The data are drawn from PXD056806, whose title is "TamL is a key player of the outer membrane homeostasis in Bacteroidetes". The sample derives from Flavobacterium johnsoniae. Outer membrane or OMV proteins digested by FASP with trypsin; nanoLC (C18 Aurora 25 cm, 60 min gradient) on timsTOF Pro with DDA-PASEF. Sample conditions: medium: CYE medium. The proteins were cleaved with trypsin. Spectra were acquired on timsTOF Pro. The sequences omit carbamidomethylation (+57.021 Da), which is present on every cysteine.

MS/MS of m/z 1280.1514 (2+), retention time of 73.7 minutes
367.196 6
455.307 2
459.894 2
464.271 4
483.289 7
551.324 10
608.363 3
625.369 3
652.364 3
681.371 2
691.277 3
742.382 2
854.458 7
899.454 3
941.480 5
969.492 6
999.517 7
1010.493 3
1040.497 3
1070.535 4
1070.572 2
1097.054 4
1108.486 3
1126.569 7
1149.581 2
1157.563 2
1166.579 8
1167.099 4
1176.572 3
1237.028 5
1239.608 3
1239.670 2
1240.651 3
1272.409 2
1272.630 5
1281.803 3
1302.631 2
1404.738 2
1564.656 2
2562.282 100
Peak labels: 367.20 [y3] | 551.32 [y5] | 625.37 [b6] | 652.36 [y6] | 854.46 [y8] | 941.48 [y9] | 969.49 [b10] | 1070.54 [b11] | 1126.57 [y11] | 1157.56 [b12] | 1166.58 [y23^2] | 1239.67 [y12] | 1302.63 [b13-H2O]
Top hit: NILLGNDSAATSYLQGSTTTALYGK
How sure: secure, 99%
Calculated monoisotopic mass: 2558.2864 Da
Mass error: +0.7 ppm
Matched intensity: 27%
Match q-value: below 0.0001
Precursor neutral mass: 2558.288 Da